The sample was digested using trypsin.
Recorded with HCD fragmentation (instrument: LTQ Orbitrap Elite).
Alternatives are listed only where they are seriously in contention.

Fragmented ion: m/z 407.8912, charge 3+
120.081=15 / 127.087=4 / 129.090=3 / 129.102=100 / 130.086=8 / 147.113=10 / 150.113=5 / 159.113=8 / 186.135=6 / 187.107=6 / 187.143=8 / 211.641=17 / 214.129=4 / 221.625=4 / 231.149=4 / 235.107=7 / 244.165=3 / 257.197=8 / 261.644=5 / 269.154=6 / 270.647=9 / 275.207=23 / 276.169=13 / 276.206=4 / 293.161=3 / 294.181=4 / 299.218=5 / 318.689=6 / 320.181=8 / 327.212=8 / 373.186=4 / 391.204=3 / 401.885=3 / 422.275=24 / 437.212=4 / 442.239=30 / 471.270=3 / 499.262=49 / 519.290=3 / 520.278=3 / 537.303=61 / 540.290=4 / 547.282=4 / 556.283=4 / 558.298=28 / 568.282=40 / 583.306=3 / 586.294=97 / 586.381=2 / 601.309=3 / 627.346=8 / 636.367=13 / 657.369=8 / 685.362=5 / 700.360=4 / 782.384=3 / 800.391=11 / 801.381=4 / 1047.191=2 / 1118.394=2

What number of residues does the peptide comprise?
10 residues long.

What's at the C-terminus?
K, lysine.

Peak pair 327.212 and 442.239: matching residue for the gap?
Difference 115.027, in line with aspartate (D) (residue mass 115.027).

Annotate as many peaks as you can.
Imm-F 120.081, y1-H2O+ 129.102, y1-NH3+ 130.086, y1+ 147.113, int(SV-CO) 159.113, a1+ 186.135, int(SV) 187.107, y3++ 211.641, b1+ 214.129, b3++ 221.625, y2-H2O+ 257.197, y4++ 269.154, y2+ 275.207, int(FK) 276.169, a2+ 299.218, y5++ 318.689, b2+ 327.212, p-H2O+++ 401.885, y3+ 422.275, b3+ 442.239, a4+ 471.270, b4+ 499.262, y4-H2O+ 519.290, y4-NH3+ 520.278, y4+ 537.303, a5+ 558.298, b5-H2O+ 568.282, b5+ 586.294, y5+ 636.367, a6+ 657.369, b6+ 685.362, b7-H2O+ 782.384, b7+ 800.391

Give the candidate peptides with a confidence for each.
(cam)-RLDGSVDFKK
How sure: probable

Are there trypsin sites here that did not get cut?
The enzyme failed to cut after R1 and K9, giving a count of 2.